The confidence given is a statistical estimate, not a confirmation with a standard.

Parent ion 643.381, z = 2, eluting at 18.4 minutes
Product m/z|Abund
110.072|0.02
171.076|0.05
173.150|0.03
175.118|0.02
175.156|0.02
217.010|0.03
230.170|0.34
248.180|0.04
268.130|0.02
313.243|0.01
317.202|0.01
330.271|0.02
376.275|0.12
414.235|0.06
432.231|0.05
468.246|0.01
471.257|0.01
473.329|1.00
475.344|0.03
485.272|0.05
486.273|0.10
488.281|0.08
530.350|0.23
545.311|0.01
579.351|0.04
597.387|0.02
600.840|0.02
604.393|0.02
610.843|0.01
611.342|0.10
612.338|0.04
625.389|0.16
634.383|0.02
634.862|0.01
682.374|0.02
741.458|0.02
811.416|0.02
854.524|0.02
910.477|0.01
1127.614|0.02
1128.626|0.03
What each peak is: {"Imm-H": 110.072, "whole tag": 230.170, "b1": 317.202, "y1": 376.275, "b2": 432.231, "y2": 475.344, "y6^2+": 485.272, "b3": 545.311, "y3": 604.393, "precursor-H2O^2+": 634.383, "precursor-NH3^2+": 634.862, "b4": 682.374, "y4": 741.458, "b5": 811.416, "y5": 854.524, "b6": 910.477}
Peptide: [TMT6plex]-SDLHEVK[TMT6plex]
Reliability: high
Modifications: a TMT 6/10/11-plex tag on the N-terminus and a TMT 6/10/11-plex tag on K7 | Share of listed intensity explained: 26% | Cleavages seen: 6 of 6 | Protein match: Mitochondrial Rho GTPase (Rhot1, A1L1L6) | Position in protein: 542-548

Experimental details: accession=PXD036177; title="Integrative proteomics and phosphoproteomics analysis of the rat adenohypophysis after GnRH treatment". The sample material stems from Rattus norvegicus. Sample conditions: material: adenohypophysis; multiplexed conditions: negative control and GnRH (gonadorelin) treated. Proteolysis was carried out with trypsin. Setup: Q Exactive HF, HCD.